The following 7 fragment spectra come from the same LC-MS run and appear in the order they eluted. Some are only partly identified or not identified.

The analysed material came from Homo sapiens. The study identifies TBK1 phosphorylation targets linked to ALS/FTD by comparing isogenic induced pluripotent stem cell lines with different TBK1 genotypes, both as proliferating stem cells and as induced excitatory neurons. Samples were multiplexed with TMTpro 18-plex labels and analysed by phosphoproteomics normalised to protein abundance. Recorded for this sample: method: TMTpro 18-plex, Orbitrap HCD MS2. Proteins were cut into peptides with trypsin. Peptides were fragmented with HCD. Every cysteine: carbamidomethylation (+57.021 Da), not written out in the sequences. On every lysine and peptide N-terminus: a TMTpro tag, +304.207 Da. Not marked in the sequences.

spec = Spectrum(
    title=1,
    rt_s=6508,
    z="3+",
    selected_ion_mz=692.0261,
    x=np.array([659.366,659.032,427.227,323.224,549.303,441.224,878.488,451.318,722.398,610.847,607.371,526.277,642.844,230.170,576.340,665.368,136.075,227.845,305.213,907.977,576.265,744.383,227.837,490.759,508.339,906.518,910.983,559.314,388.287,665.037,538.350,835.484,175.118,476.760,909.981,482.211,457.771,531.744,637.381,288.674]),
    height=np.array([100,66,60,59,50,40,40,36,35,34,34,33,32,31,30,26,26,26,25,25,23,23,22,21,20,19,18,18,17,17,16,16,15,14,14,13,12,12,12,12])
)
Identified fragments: 451.32 y1 +K, 508.34 y2 +G, 637.38 y3 +E, 878.49 y6 +PGS, 576.34 b2 +RD, 288.67 b2++, 457.77 b5++ +PLQ, 559.31 b2-NH3, 549.30 b7-H3PO4++, 659.03 parent-H3PO4+++, 305.21 whole tag, 659.37 parent-H3PO4+++ 13C
Hits:
  RDPLQNS[Phospho]PGSEGK with an M+1 precursor [0.99]

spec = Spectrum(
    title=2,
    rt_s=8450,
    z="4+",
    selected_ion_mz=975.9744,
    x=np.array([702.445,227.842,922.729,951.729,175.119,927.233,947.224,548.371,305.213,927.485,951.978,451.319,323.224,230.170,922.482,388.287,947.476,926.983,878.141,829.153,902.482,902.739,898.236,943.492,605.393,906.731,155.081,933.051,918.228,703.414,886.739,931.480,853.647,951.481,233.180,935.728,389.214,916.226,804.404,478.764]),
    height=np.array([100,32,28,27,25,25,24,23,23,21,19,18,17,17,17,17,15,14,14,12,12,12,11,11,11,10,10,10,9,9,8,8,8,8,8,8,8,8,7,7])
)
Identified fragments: none made
Hits: none found

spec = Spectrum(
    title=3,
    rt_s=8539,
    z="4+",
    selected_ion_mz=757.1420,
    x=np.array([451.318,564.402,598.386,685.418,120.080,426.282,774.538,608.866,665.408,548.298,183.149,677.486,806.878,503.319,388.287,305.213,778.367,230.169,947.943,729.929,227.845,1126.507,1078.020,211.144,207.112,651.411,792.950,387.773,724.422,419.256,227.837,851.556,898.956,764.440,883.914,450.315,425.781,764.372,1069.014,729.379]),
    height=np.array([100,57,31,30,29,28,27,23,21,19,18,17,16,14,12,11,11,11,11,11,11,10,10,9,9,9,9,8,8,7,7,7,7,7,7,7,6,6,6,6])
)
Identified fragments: 451.32 y1 +K, 564.40 y2 +L, 677.49 y3 +L, 774.54 y4 +P, 387.77 y4++, 778.37 b11++, 806.88 b12++ +G, 883.91 b14++ +PG, 947.94 b15++ +Q, 1126.51 b18++ +QDN, 548.30 b3-H3PO4, 729.38 b11-H3PO4++, 898.96 b15-H3PO4++, 183.15 PL-CO internal, 211.14 PL internal, 305.21 whole tag
Hits:
  SSS[Phospho]PTEERPTVGPGQQDNPLLK [0.60]
  SS[Phospho]SPTEERPTVGPGQQDNPLLK [0.15]
  S[Phospho]SSPTEERPTVGPGQQDNPLLK [0.10]
The peaks do not settle the modification site.

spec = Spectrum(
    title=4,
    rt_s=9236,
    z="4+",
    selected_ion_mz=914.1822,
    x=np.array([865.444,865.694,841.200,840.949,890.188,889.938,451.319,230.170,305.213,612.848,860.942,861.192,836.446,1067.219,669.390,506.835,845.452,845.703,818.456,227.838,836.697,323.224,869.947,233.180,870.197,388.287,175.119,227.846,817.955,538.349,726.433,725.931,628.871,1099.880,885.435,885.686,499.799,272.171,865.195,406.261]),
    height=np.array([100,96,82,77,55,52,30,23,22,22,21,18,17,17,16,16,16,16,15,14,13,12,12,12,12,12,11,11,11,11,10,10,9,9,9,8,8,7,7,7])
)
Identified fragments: 451.32 y1 +K, 506.84 y3++ +EK, 628.87 y5++ +ED, 406.26 b1 +T, 499.80 b3++ +KC, 612.85 b5++ +PE, 669.39 b6++ +I, 725.93 b7++ +L, 817.96 b9-H3PO4++, 305.21 whole tag, 726.43 b7++ 13C, 818.46 b9-H3PO4++ 13C
Hits:
  TKCPEILS[Phospho]DES[Phospho]S[Phospho]SDEDEKK [0.30]
  TKCPEILS[Phospho]DES[Phospho]SS[Phospho]DEDEKK [0.25]
  TKCPEILS[Phospho]DESS[Phospho]S[Phospho]DEDEKK [0.25]
The peaks do not settle the modification site.

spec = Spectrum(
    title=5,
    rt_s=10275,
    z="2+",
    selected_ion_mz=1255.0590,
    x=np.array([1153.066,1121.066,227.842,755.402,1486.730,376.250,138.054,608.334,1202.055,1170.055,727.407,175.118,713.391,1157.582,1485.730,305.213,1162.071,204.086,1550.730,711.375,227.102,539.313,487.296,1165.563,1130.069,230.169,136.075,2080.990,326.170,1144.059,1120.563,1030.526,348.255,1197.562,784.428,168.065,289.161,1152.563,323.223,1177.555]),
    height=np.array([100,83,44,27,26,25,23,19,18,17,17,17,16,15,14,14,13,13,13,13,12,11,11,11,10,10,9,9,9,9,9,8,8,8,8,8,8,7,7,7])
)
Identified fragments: 175.12 y1 +R, 289.16 y2 +N, 487.30 y4 +VV, 713.39 y6 +PE, 784.43 y7 +A, 376.25 b1 +A, 539.31 b2 +Y, 1030.53 y9-CH4SO, 608.33 b3-H3PO4, 755.40 b4-H3PO4, 348.26 a1, 326.17 PEV internal, 136.08 immonium Y, 305.21 whole tag
Hits:
  AYS[Phospho]FCGTIEYM[Oxidation]APEVVNR with an M+2 precursor [0.80]

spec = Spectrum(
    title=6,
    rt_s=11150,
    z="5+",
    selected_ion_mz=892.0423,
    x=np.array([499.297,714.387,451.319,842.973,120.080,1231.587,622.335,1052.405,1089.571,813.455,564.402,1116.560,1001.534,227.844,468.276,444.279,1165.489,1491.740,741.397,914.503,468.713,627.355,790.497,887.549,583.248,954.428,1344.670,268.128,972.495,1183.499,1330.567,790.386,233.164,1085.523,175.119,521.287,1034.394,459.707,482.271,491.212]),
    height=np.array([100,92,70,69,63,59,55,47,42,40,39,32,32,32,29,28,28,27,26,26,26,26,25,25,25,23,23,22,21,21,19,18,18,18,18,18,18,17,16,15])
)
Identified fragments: 451.32 y1 +K, 564.40 y2 +L, 790.50 y4 +PE, 887.55 y5 +P, 444.28 y5++, 790.39 y12++, 521.29 b2 +TD, 622.34 b3 +T, 1089.57 b8, 741.40 y12-H3PO4++, 972.50 b7-H2O
Hits:
  TDTPPSSVPTSVISTPSTEEIQSETPGDAQGS[Phospho]PPELK with an M+1 precursor [0.85]

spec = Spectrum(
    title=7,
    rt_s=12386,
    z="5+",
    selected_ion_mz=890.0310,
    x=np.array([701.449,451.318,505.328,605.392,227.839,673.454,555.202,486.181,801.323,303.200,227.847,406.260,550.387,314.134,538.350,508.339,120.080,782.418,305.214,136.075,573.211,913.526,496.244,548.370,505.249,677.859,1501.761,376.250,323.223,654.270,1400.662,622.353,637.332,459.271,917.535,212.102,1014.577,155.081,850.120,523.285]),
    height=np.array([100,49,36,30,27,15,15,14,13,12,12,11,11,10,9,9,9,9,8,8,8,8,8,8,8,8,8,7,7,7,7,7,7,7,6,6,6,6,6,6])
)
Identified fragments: none made
Hits: not identified